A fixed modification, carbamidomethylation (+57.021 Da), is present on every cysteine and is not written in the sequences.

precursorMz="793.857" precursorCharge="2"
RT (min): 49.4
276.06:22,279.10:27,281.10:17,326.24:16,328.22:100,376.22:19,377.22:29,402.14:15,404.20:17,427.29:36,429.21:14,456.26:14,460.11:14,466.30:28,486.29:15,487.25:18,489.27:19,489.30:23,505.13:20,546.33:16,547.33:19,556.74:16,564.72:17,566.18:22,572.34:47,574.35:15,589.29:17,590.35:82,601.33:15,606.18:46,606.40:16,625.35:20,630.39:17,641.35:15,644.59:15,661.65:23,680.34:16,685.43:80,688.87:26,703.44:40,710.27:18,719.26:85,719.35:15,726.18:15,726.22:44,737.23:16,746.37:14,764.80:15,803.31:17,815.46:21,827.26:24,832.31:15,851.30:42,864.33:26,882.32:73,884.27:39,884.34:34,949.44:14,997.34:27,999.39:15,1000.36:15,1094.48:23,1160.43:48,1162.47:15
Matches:
#1 TILVYLGTCDGDME	very strong
Chemical formula: C67H107N15O25S2; Intensity explained: 39%; Bonds covered: 8 of 13; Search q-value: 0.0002; From protein: Aspartyl/glutamyl-tRNA(Asn/Gln) amidotransferase subunit B (gatB, Q9A5L1); Residues: 187-200; Taxon: Caulobacter vibrioides; Precursor neutral mass: 1585.699 Da; Specificity: one end was not made by the enzyme; Order not fixed by the main ion series: T1-L3, D10-D12, M13-E14
Peak labels:
279.10 → y2
566.18 → y5
726.22 → y6
827.26 → y7
884.27 → y8
997.34 → y9
1160.43 → y10
328.22 → b3
427.29 → b4
590.35 → b5
703.44 → b6
572.34 → b5-H2O
685.43 → b6-H2O
326.24 → int ILV
376.22 → int LVY
489.30 → int ILVY

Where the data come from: Sampled organism(s): Caulobacter vibrioides NA1000. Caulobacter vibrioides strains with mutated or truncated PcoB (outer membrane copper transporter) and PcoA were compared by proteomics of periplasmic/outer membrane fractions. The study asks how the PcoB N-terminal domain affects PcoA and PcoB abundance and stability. The sample: strain: NA1000; medium: PYE. Protease: trypsin. Spectra were acquired on timsTOF Pro.